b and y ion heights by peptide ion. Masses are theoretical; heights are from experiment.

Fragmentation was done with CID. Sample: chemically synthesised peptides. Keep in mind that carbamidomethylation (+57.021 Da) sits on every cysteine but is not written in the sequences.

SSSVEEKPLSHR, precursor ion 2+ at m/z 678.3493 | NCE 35
262.103 9 b3
312.178 36 y2
361.172 13 b4
369.224 29 y6²⁺
374.180 1 b7²⁺
399.210 73 y3
433.746 20 y7²⁺
479.248 6 b9²⁺
490.214 24 b5
498.267 35 y8²⁺
512.294 22 y4
547.801 91 y9²⁺
591.293 223 b11²⁺
591.317 223 y10²⁺
609.347 999 y5
619.257 58 b6
634.833 32 y11²⁺
737.442 313 y6
747.352 45 b7
844.405 8 b8
866.484 304 y7
957.489 37 b9
995.527 222 y8
1044.521 20 b10
1094.595 20 y9
1181.580 90 b11
1181.627 90 y10

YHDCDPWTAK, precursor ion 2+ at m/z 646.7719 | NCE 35
218.150 10 y2
301.130 400 b2
319.198 35 y3
346.111 4 b5²⁺
359.182 12 y6²⁺
416.156 89 b3
439.197 1 y7²⁺
487.677 8 b7²⁺
505.277 9 y4
538.201 18 b8²⁺
565.240 422 y9²⁺
573.719 31 b9²⁺
576.187 33 b4
602.330 999 y5
691.214 765 b5
717.357 32 y6
788.267 11 b6
877.387 148 y7
974.346 71 b7
992.414 719 y8
1075.394 35 b8
1129.473 10 y9
1146.431 52 b9

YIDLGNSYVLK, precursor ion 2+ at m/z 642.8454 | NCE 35
260.197 49 y2
277.155 160 b2
359.265 17 y3
392.182 269 b3
447.258 2 y8²⁺
504.772 8 y9²⁺
505.266 119 b4
522.329 42 y4
561.314 17 y10²⁺
562.287 62 b5
609.361 37 y5
676.330 12 b6
723.404 114 y6
763.362 35 b7
780.425 474 y7
893.509 183 y8
926.425 14 b8
1008.536 999 y9
1025.494 58 b9
1121.620 28 y10
1138.578 64 b10

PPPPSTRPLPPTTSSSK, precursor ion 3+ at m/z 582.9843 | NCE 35
195.113 20 b2
234.145 5 y2
255.132 1 y5²⁺
292.166 1 b3
321.177 3 y3
354.182 1 y7²⁺
367.203 14 b7²⁺
389.218 1 b4
402.709 19 y8²⁺
408.209 5 y4
472.272 9 b9²⁺
476.250 3 b5
509.257 6 y5
569.324 3 b11²⁺
610.304 4 y6
619.848 6 b12²⁺
636.351 8 y12²⁺
670.372 8 b13²⁺
679.867 25 y13²⁺
707.357 11 y7
713.888 17 b14²⁺
728.394 258 y14²⁺
733.399 6 b7
757.404 15 b15²⁺
776.920 999 y15²⁺
800.920 40 b16²⁺
804.410 26 y8
825.446 241 y16²⁺
830.452 1 b8
917.494 1 y9
943.536 2 b9
1014.547 16 y10
1040.589 1 b10
1137.641 1 b11
1238.689 1 b12
1271.695 1 y12
1455.780 1 y14

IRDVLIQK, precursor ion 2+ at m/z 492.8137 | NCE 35
147.113 57 y1
270.192 49 b2
275.171 103 y2
299.190 9 b5²⁺
355.732 40 b6²⁺
385.219 151 b3
388.255 94 y3
419.761 13 b7²⁺
436.272 19 y7²⁺
484.288 330 b4
501.340 28 y4
597.372 495 b5
600.408 133 y5
710.456 999 b6
715.435 116 y6
838.515 658 b7
871.536 1 y7

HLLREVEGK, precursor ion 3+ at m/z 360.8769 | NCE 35
147.113 34 y1
167.092 1 y3²⁺
204.134 395 y2
216.626 2 y4²⁺
251.150 267 b2
260.671 40 b4²⁺
281.148 1 y5²⁺
325.193 94 b5²⁺
333.177 31 y3
359.198 1 y6²⁺
364.234 6 b3
374.727 159 b6²⁺
415.740 306 y7²⁺
432.245 24 y4
439.248 999 b7²⁺
467.759 299 b8²⁺
472.282 398 y8²⁺
520.335 4 b4
561.288 12 y5
649.378 6 b5
717.389 2 y6
748.446 20 b6
830.473 1 y7
877.489 1 b7

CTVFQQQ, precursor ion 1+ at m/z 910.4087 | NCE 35
275.135 18 y2
361.154 61 b3
403.194 267 y3
508.222 184 b4
550.262 516 y4
636.281 581 b5
649.330 80 y5
750.378 38 y6
764.340 999 b6

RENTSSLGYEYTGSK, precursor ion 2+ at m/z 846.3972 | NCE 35
291.166 84 y3
392.214 409 y4
400.194 53 b3
452.706 29 y8²⁺
501.242 118 b4
552.764 53 y10²⁺
555.277 904 y5
569.262 35 b10²⁺
588.274 195 b5
675.306 117 b6
684.320 279 y6
701.318 19 b12²⁺
788.390 398 b7
904.405 360 y8
1008.474 607 b9
1017.489 111 y9
1104.521 68 y10
1137.517 999 b10
1292.600 46 y12
1300.580 520 b11
1401.628 399 b12
1406.643 52 y13
1458.650 137 b13
1535.686 87 y14
1545.682 262 b14

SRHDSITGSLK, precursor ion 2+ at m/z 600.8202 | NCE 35
244.140 207 b2
253.153 22 y5²⁺
260.197 121 y2
292.133 25 b5²⁺
347.229 84 y3
348.675 45 b6²⁺
353.211 22 y7²⁺
381.199 108 b3
399.199 153 b7²⁺
404.250 197 y4
427.709 98 b8²⁺
471.225 454 b9²⁺
479.254 128 y9²⁺
496.226 822 b4
505.298 351 y5
527.767 205 b10²⁺
557.304 126 y10²⁺
583.258 999 b5
618.382 53 y6
696.342 302 b6
705.414 737 y7
797.390 138 b7
820.441 152 y8
854.411 133 b8
941.444 275 b9
957.500 395 y9
1054.528 791 b10